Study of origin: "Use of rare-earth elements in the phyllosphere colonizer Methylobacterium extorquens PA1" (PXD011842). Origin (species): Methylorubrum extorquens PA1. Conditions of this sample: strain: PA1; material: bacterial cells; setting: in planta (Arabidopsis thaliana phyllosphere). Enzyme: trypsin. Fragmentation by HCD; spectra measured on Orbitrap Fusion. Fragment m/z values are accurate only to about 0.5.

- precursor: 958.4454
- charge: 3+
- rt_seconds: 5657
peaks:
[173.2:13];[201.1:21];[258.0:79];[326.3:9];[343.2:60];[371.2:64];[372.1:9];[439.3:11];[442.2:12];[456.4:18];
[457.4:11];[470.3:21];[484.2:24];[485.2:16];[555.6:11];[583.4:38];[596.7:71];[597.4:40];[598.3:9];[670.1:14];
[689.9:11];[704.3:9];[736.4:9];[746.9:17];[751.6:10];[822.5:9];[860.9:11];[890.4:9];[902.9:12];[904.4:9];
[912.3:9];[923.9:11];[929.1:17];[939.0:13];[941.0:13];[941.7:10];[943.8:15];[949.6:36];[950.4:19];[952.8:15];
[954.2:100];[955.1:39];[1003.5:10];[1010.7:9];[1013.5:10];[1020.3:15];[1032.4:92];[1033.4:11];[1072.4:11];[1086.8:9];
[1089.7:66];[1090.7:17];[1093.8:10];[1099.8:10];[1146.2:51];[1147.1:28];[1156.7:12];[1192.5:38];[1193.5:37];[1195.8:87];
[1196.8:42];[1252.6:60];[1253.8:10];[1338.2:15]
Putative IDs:
#1 AEGLIVLDGVWNDIADPEGC[Carbamidomethyl]REEC[Carbamidomethyl]R, probability 0.99
Theoretical neutral mass: 2872.3120 Da | Precursor error: +0.8 ppm | Matched intensity: 55% | Backbone bonds with an ion: 12 of 24 | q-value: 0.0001 | From protein: CoA ester lyase (BK022_19255, A0A1S1P2F1) | Protein positions: 187-211 | Residues the ladder does not order: A1-E2, N12-I14, A15-D16, P17-R25
Annotated peaks:
- y9+, 1192.5
- y9++, 596.7
- y11++, 689.9
- y14++, 860.9
- y15++, 954.2
- y16++, 1003.5
- y17++, 1032.4
- y18++, 1089.7
- y19++, 1146.2
- y20++, 1195.8
- b2+, 201.1
- b3+, 258.0
- b4+, 371.2
- b6+, 583.4
- b10-H2O+, 949.6
- a4+, 343.2
- precursor-H2O+++, 952.8
- b4+ isotope, 372.1
- b10-H2O+ isotope, 950.4